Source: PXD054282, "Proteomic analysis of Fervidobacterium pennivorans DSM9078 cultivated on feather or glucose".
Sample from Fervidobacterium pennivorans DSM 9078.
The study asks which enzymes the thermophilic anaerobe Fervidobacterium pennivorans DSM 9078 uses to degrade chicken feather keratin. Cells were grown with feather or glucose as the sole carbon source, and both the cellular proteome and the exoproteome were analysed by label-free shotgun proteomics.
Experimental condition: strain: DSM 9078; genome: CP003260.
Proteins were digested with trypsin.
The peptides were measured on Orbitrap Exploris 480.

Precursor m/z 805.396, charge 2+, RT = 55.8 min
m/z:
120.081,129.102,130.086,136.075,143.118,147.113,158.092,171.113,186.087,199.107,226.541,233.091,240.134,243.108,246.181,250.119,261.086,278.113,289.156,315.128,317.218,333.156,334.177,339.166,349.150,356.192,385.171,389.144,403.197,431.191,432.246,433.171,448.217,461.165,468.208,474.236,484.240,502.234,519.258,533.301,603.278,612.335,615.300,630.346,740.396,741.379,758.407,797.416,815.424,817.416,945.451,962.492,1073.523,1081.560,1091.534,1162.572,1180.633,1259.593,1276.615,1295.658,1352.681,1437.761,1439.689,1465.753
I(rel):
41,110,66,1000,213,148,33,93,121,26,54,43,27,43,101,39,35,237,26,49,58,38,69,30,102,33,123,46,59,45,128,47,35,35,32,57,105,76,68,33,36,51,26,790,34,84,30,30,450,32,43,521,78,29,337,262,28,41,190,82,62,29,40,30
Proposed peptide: GLYNAEFGQPTGEVK
Probability correct: 0.99
Share of listed intensity explained: 85%; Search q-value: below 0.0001; Source protein: Na+/H+ antiporter (Ferpe_1143, H9UCK1); Location: 231-245; Observed mass: 1608.777 Da; Termini: one end was not made by the enzyme; Order taken from the database: G1-L2, P10-T11, G12-E13
Ion assignments: 120.081 is immonium F; 129.102 is y1-H2O; 130.086 is y1-NH3; 136.075 is immonium Y; 143.118 is a2; 147.113 is y1; 158.092 is internal NA-CO; 171.113 is b2; 186.087 is internal NA; 199.107 is internal PT; 246.181 is y2; 250.119 is internal YN-CO; 278.113 is internal YN; 315.128 is internal NAE; 333.156 is internal FGQ; 334.177 is b3; 349.150 is internal YNA; 385.171 is internal PTGE; 431.191 is b4-NH3; 432.246 is y4; 448.217 is b4; 484.240 is internal PTGEV; 502.234 is b5-NH3; 519.258 is b5; 612.335 is y6-H2O; 630.346 is y6; 740.396 is y7-H2O; 741.379 is y7-NH3; 758.407 is y7; 797.416 is y8-H2O; 815.424 is y8; 962.492 is y9; 1073.523 is y10-H2O; 1091.534 is y10; 1162.572 is y11; 1259.593 is y12-NH3; 1276.615 is y12; 1439.689 is y13